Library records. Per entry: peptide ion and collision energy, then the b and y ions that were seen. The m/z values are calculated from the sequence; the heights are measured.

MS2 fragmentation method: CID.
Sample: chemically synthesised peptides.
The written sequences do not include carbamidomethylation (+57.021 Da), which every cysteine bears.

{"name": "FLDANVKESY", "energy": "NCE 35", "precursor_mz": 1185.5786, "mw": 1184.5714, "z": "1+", "peakList": [[1038.510,1,"y9"],[1004.505,83,"b9"],[925.426,15,"y8"],[917.473,100,"b8"],[810.399,34,"y7"],[788.430,12,"b7"],[739.362,10,"y6"],[660.335,46,"b6"],[625.319,21,"y5"],[561.267,7,"b5"],[526.251,46,"y4"],[447.224,2,"b4"],[376.187,3,"b3"]]}

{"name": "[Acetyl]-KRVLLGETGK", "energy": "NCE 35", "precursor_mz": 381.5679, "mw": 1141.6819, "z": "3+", "peakList": [[838.515,1,"b7"],[717.414,1,"y7"],[709.472,2,"b6"],[652.450,6,"b5"],[604.330,34,"y6"],[539.366,21,"b4"],[498.795,11,"b9++"],[491.246,100,"y5"],[486.795,31,"y9++"],[470.285,4,"b8++"],[434.225,7,"y4"],[426.282,13,"b3"],[419.761,10,"b7++"],[408.745,1,"y8++"],[359.211,5,"y7++"],[355.240,2,"b6++"],[327.214,34,"b2"],[305.182,25,"y3"],[302.669,20,"y6++"],[270.187,15,"b4++"],[246.127,1,"y5++"],[213.645,6,"b3++"],[204.134,5,"y2"],[171.113,3,"b1"],[153.095,1,"y3++"],[147.113,4,"y1"]]}

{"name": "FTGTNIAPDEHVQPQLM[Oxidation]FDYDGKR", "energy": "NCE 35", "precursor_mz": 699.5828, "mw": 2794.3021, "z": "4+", "peakList": [[1138.044,3,"y19++"],[1081.502,20,"y18++"],[1047.456,20,"y8"],[1046.479,36,"b10"],[997.457,2,"y16++"],[948.451,3,"b17++"],[939.944,3,"y15++"],[917.436,8,"b9"],[900.421,11,"y7"],[883.419,13,"y23+++"],[875.422,7,"y14++"],[874.934,2,"b16++"],[830.729,15,"y21+++"],[818.392,3,"b15++"],[806.893,10,"y13++"],[759.032,28,"y19+++"],[757.359,5,"y12++"],[754.362,3,"b14++"],[753.353,5,"y6"],[721.337,100,"y18+++"],[693.330,3,"y11++"],[665.307,5,"y16+++"],[644.803,2,"y10++"],[641.807,2,"b12++"],[638.326,7,"y5"],[634.320,11,"b6"],[626.965,52,"y15+++"],[583.951,3,"y14+++"],[580.774,5,"y9++"],[524.232,3,"y8++"],[521.235,3,"b5"],[505.242,2,"y12+++"],[475.262,3,"y4"],[407.193,3,"b4"],[360.235,5,"y3"],[319.666,3,"y5++"],[249.123,8,"b2"]]}

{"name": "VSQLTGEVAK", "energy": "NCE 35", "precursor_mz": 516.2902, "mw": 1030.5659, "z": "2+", "peakList": [[932.505,14,"y9"],[885.468,12,"b9"],[845.473,32,"y8"],[814.430,6,"b8"],[717.414,79,"y7"],[715.362,4,"b7"],[604.330,100,"y6"],[586.320,5,"b6"],[529.298,18,"b5"],[503.282,76,"y5"],[466.756,34,"y9++"],[446.261,9,"y4"],[428.250,34,"b4"],[423.240,85,"y8++"],[317.218,11,"y3"],[315.166,21,"b3"],[302.669,5,"y6++"],[218.150,7,"y2"],[187.108,10,"b2"],[147.113,2,"y1"]]}

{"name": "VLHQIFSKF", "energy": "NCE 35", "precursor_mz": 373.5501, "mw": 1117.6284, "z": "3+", "peakList": [[641.366,2,"y5"],[591.361,6,"b5"],[528.282,31,"y4"],[510.287,100,"y8++"],[478.277,7,"b4"],[477.282,27,"b8++"],[453.745,48,"y7++"],[381.213,13,"y3"],[350.219,13,"b3"],[321.186,2,"y5++"],[296.184,11,"b5++"],[294.181,4,"y2"],[264.644,7,"y4++"],[239.642,4,"b4++"],[213.160,5,"b2"],[166.086,29,"y1"]]}

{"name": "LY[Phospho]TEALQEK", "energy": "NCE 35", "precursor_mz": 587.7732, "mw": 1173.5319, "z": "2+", "peakList": [[1061.455,14,"y8"],[1028.434,5,"b8"],[899.391,5,"b7"],[818.425,100,"y7"],[771.332,8,"b6"],[717.378,18,"y6"],[658.248,8,"b5"],[531.231,2,"y8++"],[517.298,21,"y4"],[458.169,14,"b3"],[404.214,11,"y3"],[359.193,2,"y6++"],[357.121,54,"b2"],[276.155,5,"y2"]]}